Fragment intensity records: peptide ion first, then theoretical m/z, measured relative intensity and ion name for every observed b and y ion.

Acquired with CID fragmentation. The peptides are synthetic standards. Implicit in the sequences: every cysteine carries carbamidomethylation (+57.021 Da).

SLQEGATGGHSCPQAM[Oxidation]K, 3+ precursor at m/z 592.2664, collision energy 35
[183.0963, 1] "y3(2+)";
[201.1234, 7] "b2";
[247.1256, 1] "y4(2+)";
[294.1482, 1] "y2";
[295.6520, 1] "y5(2+)";
[329.1819, 5] "b3";
[365.1853, 1] "y3";
[375.6673, 1] "y6(2+)";
[419.1833, 1] "y7(2+)";
[458.2245, 11] "b4";
[469.7200, 1] "b10(2+)";
[487.7128, 2] "y8(2+)";
[493.2439, 1] "y4";
[515.2460, 3] "b5";
[516.2235, 5] "y9(2+)";
[544.7343, 12] "y10(2+)";
[586.2831, 1] "b6";
[593.2513, 1] "b12(2+)";
[595.2581, 3] "y11(2+)";
[630.7766, 13] "y12(2+)";
[641.7776, 1] "b13(2+)";
[659.2874, 73] "y13(2+)";
[687.3308, 3] "b7";
[705.8069, 1] "b14(2+)";
[723.8087, 91] "y14(2+)";
[741.3255, 1] "b15(2+)";
[744.3522, 1] "b8";
[750.3273, 1] "y6";
[787.8380, 100] "y15(2+)";
[801.3737, 1] "b9";
[814.8432, 1] "b16(2+)";
[837.3593, 2] "y7";
[844.3799, 1] "y16(2+)";
[938.4326, 1] "b10";
[974.4183, 1] "y8";
[1025.4647, 1] "b11";
[1031.4397, 1] "y9";
[1088.4612, 1] "y10";
[1185.4954, 1] "b12";
[1189.5089, 1] "y11";
[1260.5460, 1] "y12"

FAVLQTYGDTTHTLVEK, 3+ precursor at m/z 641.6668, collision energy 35
[219.1128, 12] "b2";
[276.1554, 1] "y2";
[318.1812, 12] "b3";
[363.7109, 1] "y6(2+)";
[375.2238, 1] "y3";
[414.2347, 1] "y7(2+)";
[431.2653, 4] "b4";
[464.7585, 2] "y8(2+)";
[488.3079, 1] "y4";
[522.2720, 2] "y9(2+)";
[550.7828, 4] "y10(2+)";
[559.3239, 4] "b5";
[589.3555, 1] "y5";
[632.3144, 10] "y11(2+)";
[660.3715, 1] "b6";
[667.8224, 1] "b12(2+)";
[682.8383, 30] "y12(2+)";
[718.3463, 1] "b13(2+)";
[726.4145, 1] "y6";
[746.8676, 43] "y13(2+)";
[803.4096, 87] "y14(2+)";
[823.4349, 1] "b7";
[824.4225, 1] "b15(2+)";
[827.4622, 3] "y7";
[852.9438, 100] "y15(2+)";
[880.4564, 1] "b8";
[888.4623, 11] "y16(2+)";
[888.9438, 11] "b16(2+)";
[928.5098, 1] "y8";
[995.4833, 1] "b9";
[1043.5367, 1] "y9";
[1096.5310, 1] "b10";
[1100.5582, 1] "y10";
[1263.6216, 1] "y11";
[1334.6376, 1] "b12";
[1364.6692, 1] "y12"

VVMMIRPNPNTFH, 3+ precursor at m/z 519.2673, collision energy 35
[152.0762, 1] "y2(2+)";
[156.0768, 1] "y1";
[199.1441, 19] "b2";
[202.6001, 1] "y3(2+)";
[259.6215, 1] "y4(2+)";
[303.1452, 1] "y2";
[308.1479, 1] "y5(2+)";
[330.1846, 5] "b3";
[365.1694, 1] "y6(2+)";
[365.7088, 3] "b6(2+)";
[404.1928, 1] "y3";
[413.6957, 1] "y7(2+)";
[414.2351, 1] "b7(2+)";
[461.2251, 4] "b4";
[471.2566, 1] "b8(2+)";
[491.7463, 9] "y8(2+)";
[519.7830, 1] "b9(2+)";
[548.2883, 16] "y9(2+)";
[574.3091, 2] "b5";
[576.8044, 1] "b10(2+)";
[615.2885, 2] "y5";
[627.3283, 1] "b11(2+)";
[679.3288, 100] "y11(2+)";
[700.8625, 1] "b12(2+)";
[728.8630, 12] "y12(2+)";
[729.3315, 12] "y6";
[730.4103, 1] "b6";
[826.3842, 3] "y7";
[827.4630, 1] "b7";
[941.5059, 1] "b8";
[982.4854, 1] "y8";
[1095.5695, 1] "y9";
[1253.6493, 1] "b11"

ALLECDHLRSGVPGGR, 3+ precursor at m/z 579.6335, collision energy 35
[175.1190, 1] "y1";
[185.1284, 6] "b2";
[193.6110, 1] "y4(2+)";
[243.1452, 3] "y5(2+)";
[289.1619, 1] "y3";
[298.2125, 3] "b3";
[315.1719, 1] "y7(2+)";
[386.2146, 11] "y4";
[393.2225, 7] "y8(2+)";
[420.1895, 1] "b7(2+)";
[427.2551, 2] "b4";
[449.7645, 5] "y9(2+)";
[485.2831, 2] "y5";
[518.2939, 100] "y10(2+)";
[542.3045, 4] "y6";
[554.7820, 10] "b9(2+)";
[587.2858, 1] "b5";
[598.2980, 3] "b10(2+)";
[629.3365, 5] "y7";
[655.8228, 35] "y12(2+)";
[676.3430, 12] "b12(2+)";
[702.3127, 2] "b6";
[720.3441, 62] "y13(2+)";
[753.3801, 4] "b14(2+)";
[776.8861, 98] "y14(2+)";
[781.8908, 4] "b15(2+)";
[785.4377, 2] "y8";
[833.4281, 2] "y15(2+)";
[839.3716, 2] "b7";
[898.5217, 1] "y9";
[952.4557, 2] "b8";
[1035.5807, 1] "y10";
[1108.5568, 1] "b9";
[1150.6075, 1] "y11";
[1351.6787, 1] "b12"

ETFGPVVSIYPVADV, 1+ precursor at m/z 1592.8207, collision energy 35
[500.2715, 32] "y5";
[532.2402, 1] "b5";
[631.3086, 9] "b6";
[663.3348, 77] "y6";
[730.3770, 16] "b7";
[776.4189, 5] "y7";
[817.4091, 7] "b8";
[863.4509, 43] "y8";
[930.4931, 36] "b9";
[962.5193, 24] "y9";
[1061.5878, 1] "y10";
[1093.5564, 100] "b10";
[1158.6405, 19] "y11";
[1190.6093, 5] "b11";
[1215.6620, 45] "y12";
[1289.6776, 27] "b12";
[1360.7147, 33] "b13";
[1362.7303, 19] "y13";
[1463.7781, 2] "y14";
[1475.7417, 46] "b14"

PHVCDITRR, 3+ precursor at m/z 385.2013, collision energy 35
[166.1137, 4] "y2(2+)";
[175.1190, 3] "y1";
[235.1190, 21] "b2";
[273.1795, 53] "y4(2+)";
[305.1261, 1] "b5(2+)";
[330.6930, 1] "y5(2+)";
[331.2201, 1] "y2";
[334.1874, 1] "b3";
[410.7083, 9] "y6(2+)";
[412.1920, 1] "b7(2+)";
[432.2677, 2] "y3";
[460.2426, 100] "y7(2+)";
[490.2426, 2] "b8(2+)";
[494.2180, 1] "b4";
[528.7720, 58] "y8(2+)";
[545.3518, 1] "y4";
[609.2449, 11] "b5";
[660.3787, 1] "y5";
[722.3290, 1] "b6";
[820.4094, 1] "y6";
[823.3767, 1] "b7";
[919.4778, 1] "y7"

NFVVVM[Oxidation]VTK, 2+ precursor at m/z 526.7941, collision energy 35
[248.1605, 3] "y2";
[262.1186, 34] "b2";
[297.1700, 1] "y5(2+)";
[346.7042, 1] "y6(2+)";
[347.2289, 2] "y3";
[361.1870, 50] "b3";
[396.2384, 1] "y7(2+)";
[460.2554, 16] "b4";
[469.7726, 4] "y8(2+)";
[494.2643, 8] "y4";
[559.3239, 3] "b5";
[593.3327, 30] "y5";
[692.4011, 84] "y6";
[706.3593, 2] "b6";
[791.4695, 100] "y7";
[805.4277, 4] "b7";
[906.4753, 7] "b8";
[938.5380, 1] "y8"

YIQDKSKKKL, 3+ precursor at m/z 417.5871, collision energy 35
[132.1019, 2] "y1";
[258.6970, 1] "y4(2+)";
[260.1969, 4] "y2";
[277.1547, 13] "b2";
[302.2130, 4] "y5(2+)";
[366.2605, 24] "y6(2+)";
[368.1872, 7] "b6(2+)";
[388.2918, 3] "y3";
[423.7740, 2] "y7(2+)";
[432.2347, 1] "b7(2+)";
[487.8033, 100] "y8(2+)";
[496.2822, 3] "b8(2+)";
[516.3868, 2] "y4";
[520.2402, 6] "b4";
[544.3453, 26] "y9(2+)";
[560.3297, 24] "b9(2+)";
[603.4188, 2] "y5";
[648.3351, 1] "b5";
[731.5138, 1] "y6";
[846.5407, 1] "y7";
[863.4622, 1] "b7";
[974.5993, 1] "y8";
[991.5571, 1] "b8"